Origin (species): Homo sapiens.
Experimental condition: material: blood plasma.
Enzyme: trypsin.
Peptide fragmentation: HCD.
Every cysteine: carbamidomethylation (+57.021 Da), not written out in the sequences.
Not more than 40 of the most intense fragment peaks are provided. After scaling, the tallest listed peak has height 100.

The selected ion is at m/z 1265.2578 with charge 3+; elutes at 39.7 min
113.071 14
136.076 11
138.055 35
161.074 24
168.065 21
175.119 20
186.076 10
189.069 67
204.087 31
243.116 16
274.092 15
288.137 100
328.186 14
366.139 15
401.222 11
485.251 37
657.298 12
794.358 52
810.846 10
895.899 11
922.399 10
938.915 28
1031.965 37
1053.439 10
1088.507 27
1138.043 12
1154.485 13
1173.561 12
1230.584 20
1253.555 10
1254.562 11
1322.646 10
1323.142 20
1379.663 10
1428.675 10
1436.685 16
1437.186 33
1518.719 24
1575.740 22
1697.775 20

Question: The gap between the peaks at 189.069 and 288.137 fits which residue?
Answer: Subtraction gives 99.068, which matches the residue mass of valine (V) (99.068).

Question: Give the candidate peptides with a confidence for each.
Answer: GMVLDENYNNLANAVISVSGINHDVTSGDHGDYFR, 99%

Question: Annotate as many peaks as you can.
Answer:
m/z 136.076: imm Y
m/z 161.074: a2+
m/z 175.119: y1+
m/z 189.069: b2+
m/z 288.137: b3+
m/z 328.186: int VLD
m/z 401.222: b4+
m/z 485.251: y3+
m/z 657.298: y5+
m/z 794.358: y6+
m/z 922.399: b8+
m/z 938.915: y17++
m/z 1031.965: y19++
m/z 1053.439: y9+
m/z 1088.507: y20++
m/z 1138.043: y21++
m/z 1154.485: y10+
m/z 1173.561: y22++
m/z 1230.584: y23++
m/z 1253.555: y11+
m/z 1254.562: y11+ iso1
m/z 1322.646: y25++
m/z 1323.142: y25++ iso1
m/z 1379.663: y26++
m/z 1436.685: y27++
m/z 1437.186: y27++ iso1